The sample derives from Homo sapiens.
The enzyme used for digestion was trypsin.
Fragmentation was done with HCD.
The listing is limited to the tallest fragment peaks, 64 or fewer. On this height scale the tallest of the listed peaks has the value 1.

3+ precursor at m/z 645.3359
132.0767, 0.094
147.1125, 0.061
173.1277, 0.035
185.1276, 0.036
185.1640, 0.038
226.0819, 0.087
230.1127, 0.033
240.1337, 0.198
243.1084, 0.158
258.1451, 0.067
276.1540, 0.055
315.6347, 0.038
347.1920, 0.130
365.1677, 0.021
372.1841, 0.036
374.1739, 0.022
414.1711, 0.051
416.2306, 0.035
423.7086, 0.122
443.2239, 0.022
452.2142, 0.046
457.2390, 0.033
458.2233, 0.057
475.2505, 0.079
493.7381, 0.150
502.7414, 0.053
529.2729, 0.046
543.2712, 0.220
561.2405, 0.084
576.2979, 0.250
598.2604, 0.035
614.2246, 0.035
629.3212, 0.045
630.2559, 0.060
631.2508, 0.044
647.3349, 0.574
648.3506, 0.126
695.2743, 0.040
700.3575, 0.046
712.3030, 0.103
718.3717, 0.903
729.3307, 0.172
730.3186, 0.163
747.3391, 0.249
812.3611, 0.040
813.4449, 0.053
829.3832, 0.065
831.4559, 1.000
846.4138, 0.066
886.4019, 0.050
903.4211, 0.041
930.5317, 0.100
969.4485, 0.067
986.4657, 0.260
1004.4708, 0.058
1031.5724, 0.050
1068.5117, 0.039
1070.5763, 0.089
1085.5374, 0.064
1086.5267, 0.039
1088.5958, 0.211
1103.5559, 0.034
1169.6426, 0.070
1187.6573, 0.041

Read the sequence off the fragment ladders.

Charge 3+ and m/z 645.3359 put the neutral mass of the precursor at 1932.986 Da.

y ladder (C-terminus first), start = water + proton (19.018):
y1 147.1125: +128.0947 = K
y2 276.1540: +129.0415 = E
y3 347.1920: +71.0380 = A
y4 475.2505: +128.0585 = Q
y5 576.2979: +101.0474 = T
y6 647.3349: +71.0370 = A
y7 718.3717: +71.0368 = A
y8 831.4559: +113.0842 = L/I
y9 930.5317: +99.0758 = V
y10 1031.5724: +101.0407 = T
y11 1088.5958: +57.0234 = G
y12 1187.6573: +99.0615 = V
Last y ion to MH+: 746.34 = an open gap

b ladder from the N-terminus, baseline proton = 1.007:
b2 243.1084: +242.1011 = perhaps N + Q (order unknown)
b4 414.1711: +171.0627 = perhaps G + N (order unknown)
b5 561.2405: +147.0694 = F
b(n) 747.3391: +186.0986 = perhaps W, or S + V (order unknown)
b(n) 846.4138: +99.0747 = V
b(n) 903.4211: +57.0073 = G
b(n) 1004.4708: +101.0497 = T
b(n) 1103.5559: +99.0851 = V

These singly charged ions give only part of the sequence: [242.1011][171.0627]F[186.0986]VGTVLAATQAEK. I and L are not distinguished.

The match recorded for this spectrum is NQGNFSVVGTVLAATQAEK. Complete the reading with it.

The gap of 242.1011 is NQ, calculated 242.102.
The gap of 171.0627 is GN, calculated 171.064.
The gap of 186.0986 is SV, calculated 186.100.
Total: 1932.991 Da calculated, 1932.986 Da from the precursor.

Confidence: 99%
Fragment matches: 147.1125 y1, 276.1540 y2, 347.1920 y3, 475.2505 y4, 576.2979 y5, 647.3349 y6, 718.3717 y7, 831.4559 y8, 416.2306 y8 2+, 930.5317 y9, 1031.5724 y10, 1088.5958 y11, 1187.6573 y12, 243.1084 b2, 414.1711 b4, 561.2405 b5, 747.3391 b7, 846.4138 b8, 903.4211 b9, 1004.4708 b10, 1103.5559 b11, 258.1451 y2-H2O, 457.2390 y4-H2O, 458.2233 y4-NH3, 629.3212 y6-H2O, 700.3575 y7-H2O, 813.4449 y8-H2O, 1070.5763 y11-H2O, 1169.6426 y12-H2O, 226.0819 b2-NH3, 630.2559 b6-H2O, 631.2508 b6-NH3, 729.3307 b7-H2O, 730.3186 b7-NH3, 829.3832 b8-NH3, 886.4019 b9-NH3, 986.4657 b10-H2O, 1085.5374 b11-H2O, 1086.5267 b11-NH3, 185.1276 int. LA, 230.1127 int. TQ, 372.1841 int. AATQ